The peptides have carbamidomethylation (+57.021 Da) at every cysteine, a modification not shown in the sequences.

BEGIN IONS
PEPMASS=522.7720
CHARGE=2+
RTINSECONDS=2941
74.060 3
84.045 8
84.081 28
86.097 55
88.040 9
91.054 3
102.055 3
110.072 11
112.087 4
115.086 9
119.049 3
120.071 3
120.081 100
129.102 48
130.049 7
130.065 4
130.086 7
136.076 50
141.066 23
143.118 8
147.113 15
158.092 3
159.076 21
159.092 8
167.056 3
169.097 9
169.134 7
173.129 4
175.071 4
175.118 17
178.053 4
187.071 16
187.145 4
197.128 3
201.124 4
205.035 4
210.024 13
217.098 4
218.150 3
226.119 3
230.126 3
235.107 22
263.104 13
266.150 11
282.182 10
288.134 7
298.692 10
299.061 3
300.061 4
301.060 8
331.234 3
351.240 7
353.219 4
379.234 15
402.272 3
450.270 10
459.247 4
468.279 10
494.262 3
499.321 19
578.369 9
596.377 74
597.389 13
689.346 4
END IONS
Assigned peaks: 84.081 imm(K-NH3); 86.097 imm(L/I); 88.040 imm(D); 120.081 imm(F); 129.102 y_1-H2O; 130.086 y_1-NH3; 147.113 y_1; 159.076 a_2; 169.097 internal PA; 187.071 b_2; 201.124 y_2-NH3; 218.150 y_2; 235.107 internal DF-CO; 263.104 internal DF; 266.150 internal PPA; 282.182 internal PAL; 298.692 y_6²⁺; 331.234 y_3; 353.219 internal PALA; 379.234 internal PPAL; 402.272 y_4; 450.270 internal PPALA; 499.321 y_5; 596.377 y_6
Suggested sequence: ADFDPPALAK, 0.99
Modifications: none; Calculated mass: 1043.5288 Da; Precursor neutral mass: 1043.529 Da

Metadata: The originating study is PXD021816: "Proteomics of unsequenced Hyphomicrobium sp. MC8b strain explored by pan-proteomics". Sample from Hyphomicrobium sp. MC8b. Sample details: strain: MC8b; material: cells; medium: mineral minimal medium; time: exponential phase; genome: PRJEB40967. The peptides come from proteins digested with trypsin. Instrument of acquisition: Q Exactive HF.